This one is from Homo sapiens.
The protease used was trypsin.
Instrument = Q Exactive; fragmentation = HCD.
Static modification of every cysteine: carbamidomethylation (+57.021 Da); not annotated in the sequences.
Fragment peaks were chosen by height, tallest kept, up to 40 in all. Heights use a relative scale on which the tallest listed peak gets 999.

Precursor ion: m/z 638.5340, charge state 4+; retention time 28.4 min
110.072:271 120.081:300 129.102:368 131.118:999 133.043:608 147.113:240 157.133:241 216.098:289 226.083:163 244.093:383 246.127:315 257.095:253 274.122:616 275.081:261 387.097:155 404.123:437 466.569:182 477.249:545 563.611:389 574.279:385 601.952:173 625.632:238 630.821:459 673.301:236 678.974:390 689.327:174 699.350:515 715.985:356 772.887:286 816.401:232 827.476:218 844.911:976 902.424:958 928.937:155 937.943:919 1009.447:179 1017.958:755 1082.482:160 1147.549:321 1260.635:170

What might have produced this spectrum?
LCNECADGSFHLSTRNPDGCLK - 99%

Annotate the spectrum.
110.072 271 imm(H)
120.081 300 imm(F)
129.102 368 y1-H2O
131.118 999 ?
133.043 608 imm(C(cam))
147.113 240 y1
157.133 241 ?
216.098 289 int(NE-CO)
226.083 163 int(NE-H2O)
244.093 383 int(NE)
246.127 315 a2
257.095 253 ?
274.122 616 b2
275.081 261 int(CN)
387.097 155 ?
404.123 437 int(CNE)
466.569 182 y12^3
477.249 545 y4
563.611 389 y15^3
574.279 385 y10^2
601.952 173 y16^3
625.632 238 y17^3
630.821 459 y11^2
673.301 236 ?
678.974 390 y18^3
689.327 174 y6
699.350 515 y12^2
715.985 356 ?
772.887 286 y13^2
816.401 232 y14^2
827.476 218 ?
844.911 976 y15^2
902.424 958 y16^2
928.937 155 y17-H2O^2
937.943 919 y17^2
1009.447 179 y18-NH3^2
1017.958 755 y18^2
1082.482 160 y19^2
1147.549 321 y10
1260.635 170 y11

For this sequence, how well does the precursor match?
Calc. m/z 638.5335, error +0.8 ppm.

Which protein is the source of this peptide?
Basement membrane-specific heparan sulfate proteoglycan core protein (HSPG2, P98160), residues 902 to 923.